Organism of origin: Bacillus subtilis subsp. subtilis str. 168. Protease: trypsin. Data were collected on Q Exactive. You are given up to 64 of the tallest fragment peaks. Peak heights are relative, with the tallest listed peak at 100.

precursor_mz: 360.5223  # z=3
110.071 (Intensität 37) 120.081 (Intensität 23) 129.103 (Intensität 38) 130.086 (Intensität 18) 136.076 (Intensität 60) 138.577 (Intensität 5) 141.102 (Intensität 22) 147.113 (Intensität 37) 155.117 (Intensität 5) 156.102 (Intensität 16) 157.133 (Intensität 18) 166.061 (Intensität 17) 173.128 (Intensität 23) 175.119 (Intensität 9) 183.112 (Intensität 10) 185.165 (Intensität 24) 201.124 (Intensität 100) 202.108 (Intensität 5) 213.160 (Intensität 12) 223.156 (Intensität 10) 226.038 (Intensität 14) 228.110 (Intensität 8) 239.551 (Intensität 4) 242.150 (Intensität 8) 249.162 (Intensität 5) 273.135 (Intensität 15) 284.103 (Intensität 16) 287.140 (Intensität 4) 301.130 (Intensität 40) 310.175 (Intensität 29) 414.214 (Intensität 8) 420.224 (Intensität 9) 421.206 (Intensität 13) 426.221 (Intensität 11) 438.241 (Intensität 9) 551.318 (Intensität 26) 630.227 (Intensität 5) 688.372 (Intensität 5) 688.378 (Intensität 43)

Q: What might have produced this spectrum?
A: DIYHIQYK
Confidence: very high, 99%
Other candidates: none in contention

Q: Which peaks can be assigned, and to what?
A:
- a2, 201.124
- immonium Y, 136.076
- y5, 688.378
- int YH, 301.130
- y1-18, 129.103
- y1, 147.113
- immonium H, 110.071
- y2, 310.175
- y4, 551.318
- y1-17, 130.086
- int YH-28, 273.135
- y3-17, 421.206
- y6^2, 426.221
- y3-18, 420.224
- int IYH, 414.214
- int IQ, 242.150